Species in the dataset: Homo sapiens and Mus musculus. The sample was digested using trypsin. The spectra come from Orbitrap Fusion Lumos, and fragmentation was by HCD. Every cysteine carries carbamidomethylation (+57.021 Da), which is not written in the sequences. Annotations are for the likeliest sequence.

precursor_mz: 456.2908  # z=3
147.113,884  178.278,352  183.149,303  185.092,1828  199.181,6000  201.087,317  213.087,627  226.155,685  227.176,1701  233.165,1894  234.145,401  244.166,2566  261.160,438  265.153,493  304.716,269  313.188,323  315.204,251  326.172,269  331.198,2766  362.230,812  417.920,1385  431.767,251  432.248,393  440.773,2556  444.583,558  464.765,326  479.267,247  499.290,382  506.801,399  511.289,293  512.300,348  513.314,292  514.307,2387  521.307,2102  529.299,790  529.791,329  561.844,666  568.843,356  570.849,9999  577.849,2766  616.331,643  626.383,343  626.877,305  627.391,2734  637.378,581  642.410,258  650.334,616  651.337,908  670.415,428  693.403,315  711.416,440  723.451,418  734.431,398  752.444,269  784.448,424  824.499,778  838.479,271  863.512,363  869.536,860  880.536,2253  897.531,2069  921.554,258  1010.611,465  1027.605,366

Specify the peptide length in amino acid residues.
A total of 12 residues.

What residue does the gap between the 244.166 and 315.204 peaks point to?
Between the peaks lies a gap of 71.038, matching alanine (A), for which the residue mass is 71.037.

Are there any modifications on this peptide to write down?
No, none to report.

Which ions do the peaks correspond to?
570.85  y10++
199.18  a2
244.17  y2
440.77  y8++
514.31  y9++
880.54  y8
233.17  int LF-CO
185.09  int PS
227.18  b2
147.11  y1
362.23  b6-NH3++
226.16  y2-H2O
561.84  y10-H2O++
637.38  int PRKPSA
261.16  int LF
723.45  b6-NH3
499.29  y5
1027.61  y9
863.51  y8-NH3
313.19  int KPS
315.20  y3
431.77  y8-H2O++

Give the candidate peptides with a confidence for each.
LILFPRKPSAPK
Confidence: 0.98

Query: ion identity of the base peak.
That peak, m/z 570.849, is y10++: the last 10 residues (LFPRKPSAPK), charge 2+.

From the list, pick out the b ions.
b2.

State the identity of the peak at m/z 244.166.
m/z 244.166 represents y2, namely the last 2 residues (PK), charge 1+.